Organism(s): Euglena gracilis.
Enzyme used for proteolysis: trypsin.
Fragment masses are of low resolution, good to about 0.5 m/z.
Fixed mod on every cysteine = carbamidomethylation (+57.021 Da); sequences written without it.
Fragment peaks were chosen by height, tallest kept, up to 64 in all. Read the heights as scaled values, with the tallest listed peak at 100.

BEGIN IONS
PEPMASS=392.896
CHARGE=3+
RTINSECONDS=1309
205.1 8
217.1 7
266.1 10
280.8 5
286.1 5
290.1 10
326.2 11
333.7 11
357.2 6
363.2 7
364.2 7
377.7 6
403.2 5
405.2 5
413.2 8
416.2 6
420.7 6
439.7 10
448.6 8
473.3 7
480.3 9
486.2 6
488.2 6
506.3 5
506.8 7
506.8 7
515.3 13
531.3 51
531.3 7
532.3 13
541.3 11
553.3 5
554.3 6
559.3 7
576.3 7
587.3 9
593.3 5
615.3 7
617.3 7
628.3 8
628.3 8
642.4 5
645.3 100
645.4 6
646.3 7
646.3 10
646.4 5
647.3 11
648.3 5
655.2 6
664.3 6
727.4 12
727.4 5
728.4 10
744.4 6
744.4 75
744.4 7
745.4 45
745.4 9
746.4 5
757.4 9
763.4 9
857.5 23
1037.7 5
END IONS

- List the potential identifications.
  FATIVNKIDR (prob. 99%)

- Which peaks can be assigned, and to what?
  290.1,y2
403.2,y3
531.3,y4
266.1,y4++
645.3,y5
744.4,y6
857.5,y7
480.3,y8++
515.3,y9++
727.4,y6-NH3
757.4,b7-NH3
405.2,a4
628.3,b6-H2O or y5-NH3

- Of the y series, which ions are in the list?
  y2, y3, y4, y5, y6, y7, y8 and y9.

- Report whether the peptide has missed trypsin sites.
  Missed sites: 1, after K7.

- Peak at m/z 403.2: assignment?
  m/z 403.2 corresponds to y3, i.e. the last 3 residues (IDR), charge 1+.